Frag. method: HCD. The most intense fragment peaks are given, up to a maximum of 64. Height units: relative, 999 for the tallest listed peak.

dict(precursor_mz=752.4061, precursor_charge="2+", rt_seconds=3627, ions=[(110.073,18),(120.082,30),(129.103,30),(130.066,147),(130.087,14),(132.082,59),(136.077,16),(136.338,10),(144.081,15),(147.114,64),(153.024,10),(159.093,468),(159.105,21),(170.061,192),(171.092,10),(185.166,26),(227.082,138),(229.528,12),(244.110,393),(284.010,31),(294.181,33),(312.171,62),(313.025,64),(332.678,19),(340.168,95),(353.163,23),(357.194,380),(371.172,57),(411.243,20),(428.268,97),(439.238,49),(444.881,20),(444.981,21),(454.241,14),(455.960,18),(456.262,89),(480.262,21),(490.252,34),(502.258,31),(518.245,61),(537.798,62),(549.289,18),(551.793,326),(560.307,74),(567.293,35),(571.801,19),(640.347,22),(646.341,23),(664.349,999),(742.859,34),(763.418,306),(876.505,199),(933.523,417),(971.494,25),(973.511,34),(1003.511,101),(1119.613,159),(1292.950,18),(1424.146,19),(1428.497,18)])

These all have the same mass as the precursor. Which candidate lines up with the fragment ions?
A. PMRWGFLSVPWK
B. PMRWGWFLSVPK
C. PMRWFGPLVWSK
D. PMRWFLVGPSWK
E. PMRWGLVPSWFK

Pick E, PMRWGLVPSWFK.

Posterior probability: 99%
Peak identities: 664.349: y(5), 159.093: imm. W, 933.523: y(8), 244.110: internal WG, 357.194: internal WGL, 551.793: y(9)-NH3++, 763.418: y(6), 876.505: y(7), 1119.613: y(9), 456.262: internal WGLV, 560.307: y(9)++, 147.114: y(1), 518.245: internal PSWF, 371.172: internal PSW, 567.293: y(4), 294.181: y(2), 129.103: y(1)-H2O, 120.082: imm. F, 646.341: y(5)-H2O, 353.163: internal PSW-H2O, 480.262: y(3), 549.289: y(4)-H2O, 130.087: y(1)-NH3